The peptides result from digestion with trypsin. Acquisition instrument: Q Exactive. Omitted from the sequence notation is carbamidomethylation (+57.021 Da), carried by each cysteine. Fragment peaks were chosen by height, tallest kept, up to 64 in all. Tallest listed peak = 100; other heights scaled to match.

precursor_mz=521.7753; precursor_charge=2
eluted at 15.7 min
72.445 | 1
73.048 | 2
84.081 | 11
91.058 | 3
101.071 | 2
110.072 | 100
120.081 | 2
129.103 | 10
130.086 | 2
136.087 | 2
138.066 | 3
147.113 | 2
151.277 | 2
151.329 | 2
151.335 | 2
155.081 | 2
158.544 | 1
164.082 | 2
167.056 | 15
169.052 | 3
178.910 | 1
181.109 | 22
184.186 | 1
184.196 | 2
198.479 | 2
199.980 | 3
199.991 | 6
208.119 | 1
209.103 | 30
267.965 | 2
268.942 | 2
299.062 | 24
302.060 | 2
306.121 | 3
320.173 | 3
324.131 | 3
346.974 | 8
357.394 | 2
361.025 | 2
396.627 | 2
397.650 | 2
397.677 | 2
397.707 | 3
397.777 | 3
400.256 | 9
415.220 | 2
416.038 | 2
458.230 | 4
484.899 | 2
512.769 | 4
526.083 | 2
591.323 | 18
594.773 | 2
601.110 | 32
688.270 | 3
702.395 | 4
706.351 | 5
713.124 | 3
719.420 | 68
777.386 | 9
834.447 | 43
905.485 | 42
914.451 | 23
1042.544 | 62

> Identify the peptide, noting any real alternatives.
  HADYRPGVK | 0.99

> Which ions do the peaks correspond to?
immonium K-17 = 84.08, immonium H = 110.07, y1-18 = 129.10, y1-17 = 130.09, y1 = 147.11, int. PG = 155.08, a2 = 181.11, b2 = 209.10, b3-18 = 306.12, int. YR = 320.17, b3 = 324.13, y4 = 400.26, parent-18^2 = 512.77, y6-17 = 702.40, y6 = 719.42, y7 = 834.45, y8 = 905.49, parent = 1042.54